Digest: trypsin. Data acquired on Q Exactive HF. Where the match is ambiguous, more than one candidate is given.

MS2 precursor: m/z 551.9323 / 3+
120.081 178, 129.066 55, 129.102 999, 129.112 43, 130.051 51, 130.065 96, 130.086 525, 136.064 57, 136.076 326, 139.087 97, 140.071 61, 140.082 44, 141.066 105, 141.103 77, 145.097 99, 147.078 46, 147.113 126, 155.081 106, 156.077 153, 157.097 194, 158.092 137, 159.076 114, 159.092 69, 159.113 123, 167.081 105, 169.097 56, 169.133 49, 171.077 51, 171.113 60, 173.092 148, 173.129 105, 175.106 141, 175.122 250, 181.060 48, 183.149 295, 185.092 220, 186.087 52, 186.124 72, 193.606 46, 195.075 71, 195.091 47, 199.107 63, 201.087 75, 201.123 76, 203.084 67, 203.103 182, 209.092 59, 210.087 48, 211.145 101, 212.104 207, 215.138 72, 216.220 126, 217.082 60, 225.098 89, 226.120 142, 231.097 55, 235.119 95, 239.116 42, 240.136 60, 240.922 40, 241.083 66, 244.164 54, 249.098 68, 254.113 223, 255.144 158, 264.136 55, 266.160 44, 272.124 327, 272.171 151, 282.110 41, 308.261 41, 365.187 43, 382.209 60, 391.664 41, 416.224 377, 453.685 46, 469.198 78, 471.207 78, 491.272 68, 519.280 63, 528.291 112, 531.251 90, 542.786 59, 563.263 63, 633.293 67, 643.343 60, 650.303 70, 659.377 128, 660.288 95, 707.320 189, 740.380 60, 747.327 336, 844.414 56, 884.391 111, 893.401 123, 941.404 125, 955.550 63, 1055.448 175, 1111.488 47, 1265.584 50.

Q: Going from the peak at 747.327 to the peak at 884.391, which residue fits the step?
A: The gap comes to 137.064. The residue that fits is histidine (H), residue mass 137.059.

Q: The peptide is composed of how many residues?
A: Its length is 16 residues.

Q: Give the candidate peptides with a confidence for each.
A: TTSVPLNGHSEDGSPR (secure, 99%)

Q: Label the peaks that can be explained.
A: [(129.112, "immonium R"), (158.092, "y1-NH3+"), (175.106, "a2+"), (185.092, "b2-H2O+"), (203.103, "b2+"), (255.144, "y2-NH3+"), (272.124, "b3-H2O+"), (272.171, "y2+"), (382.209, "internal-PLNG"), (416.224, "y4+"), (471.207, "y9++"), (531.251, "y5+"), (633.293, "y12++"), (660.288, "y6+"), (747.327, "y7+"), (884.391, "y8+"), (941.404, "y9+"), (1055.448, "y10+"), (1265.584, "y12+")]

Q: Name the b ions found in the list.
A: b2.